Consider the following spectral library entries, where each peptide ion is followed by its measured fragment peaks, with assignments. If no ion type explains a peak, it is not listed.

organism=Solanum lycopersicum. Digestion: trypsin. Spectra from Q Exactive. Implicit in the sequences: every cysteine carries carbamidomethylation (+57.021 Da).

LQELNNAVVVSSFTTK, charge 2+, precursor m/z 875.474
120.081 : 164 immonium F
129.102 : 182 y1-18
147.113 : 184 y1
200.139 : 252 internal-LN-28
225.124 : 245 b2-17
228.133 : 116 internal-LN
242.150 : 787 b2
258.109 : 160 internal-QE
349.208 : 199 y3
371.193 : 626 b3
496.276 : 91 y4
583.307 : 254 y5
670.341 : 673 y6
769.407 : 526 y7
868.475 : 999 y8
967.544 : 608 y9
1152.625 : 227 y11
1266.677 : 436 y12
1379.756 : 318 y13
1508.790 : 319 y14
Match confidence: 99%

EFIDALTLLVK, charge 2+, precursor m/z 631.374
120.081 : 627 immonium F
129.102 : 204 y1-18
130.087 : 72 y1-17
147.113 : 166 y1
201.124 : 59 internal-ID-28
215.140 : 77 internal-LT
229.118 : 228 internal-ID
246.181 : 165 y2
249.123 : 999 a2
259.108 : 224 b2-18
277.118 : 456 b2
300.155 : 152 internal-IDA
310.212 : 45 internal-LTL-18
328.224 : 89 internal-LTL
359.266 : 226 y3
372.191 : 135 b3-18
401.203 : 90 internal-DALT
441.309 : 53 internal-LTLL
472.348 : 83 y4
487.222 : 222 b4-18
573.399 : 319 y5
686.479 : 302 y6
757.520 : 350 y7
872.545 : 851 y8
985.629 : 331 y9
Match confidence: 99%

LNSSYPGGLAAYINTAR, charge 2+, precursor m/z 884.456
136.076 : 103 immonium Y
175.119 : 37 y1
200.139 : 18 a2
202.082 : 20 internal-NS
211.108 : 19 b2-17
212.103 : 37 internal-PGG
228.134 : 142 b2
297.157 : 34 b3-18
315.168 : 34 b3
325.188 : 50 internal-PGGL
384.188 : 77 b4-18
461.247 : 47 y4
574.333 : 37 y5
602.332 : 94 y12^2
737.396 : 58 y6
808.430 : 101 y7
879.466 : 111 y8
1049.577 : 54 y10
1106.601 : 105 y11
1186.631 : 36 y12-17
1203.649 : 999 y12
1366.717 : 66 y13
1453.749 : 42 y14
Match confidence: 99%

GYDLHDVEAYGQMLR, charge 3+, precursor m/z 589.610
110.071 : 119 immonium H
136.076 : 999 immonium Y
158.093 : 29 y1-17
175.119 : 235 y1
186.087 : 26 internal-GQ
193.097 : 203 a2
221.092 : 33 b2
253.093 : 63 internal-HD
288.204 : 64 y2
366.179 : 58 internal-DLH
419.248 : 115 y3
481.205 : 100 internal-DLHD
547.304 : 108 y4
587.298 : 28 y5-17
604.324 : 508 y5
701.291 : 135 b6
767.384 : 210 y6
800.361 : 95 b7
838.414 : 118 y7
929.397 : 143 b8
967.470 : 126 y8
1000.433 : 132 b9
Match confidence: 99%